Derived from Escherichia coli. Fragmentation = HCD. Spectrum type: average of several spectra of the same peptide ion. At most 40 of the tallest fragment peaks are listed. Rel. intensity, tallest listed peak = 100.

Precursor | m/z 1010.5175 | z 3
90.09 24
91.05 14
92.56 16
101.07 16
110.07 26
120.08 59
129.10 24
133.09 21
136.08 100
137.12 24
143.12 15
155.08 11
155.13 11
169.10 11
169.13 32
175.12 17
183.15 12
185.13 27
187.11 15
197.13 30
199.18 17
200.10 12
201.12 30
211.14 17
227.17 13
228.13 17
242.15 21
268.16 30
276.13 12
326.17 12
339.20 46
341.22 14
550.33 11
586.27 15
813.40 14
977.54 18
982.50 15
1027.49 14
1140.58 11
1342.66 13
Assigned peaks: y1 155.13; y5 586.27; y7 813.40; y9 1027.49; b2 187.11; b5 550.33; b9 977.54; b12 1342.66; y1-H2O 137.12; b2-H2O 169.10; imm Q 101.07; imm H 110.07; imm Y 136.08
Potential peptides:
1) VSLIHVDVNYSDLYTGLIDVNLGDMQK(+8): 0.90
Formula: C128[13C]6H213N31[15N]2O44S | Monoisotopic mass: 3028.5307 Da | Backbone bonds with an ion: 8 of 26 | From protein: Universal stress protein A (uspA, P0AED0) | Residues: 34-60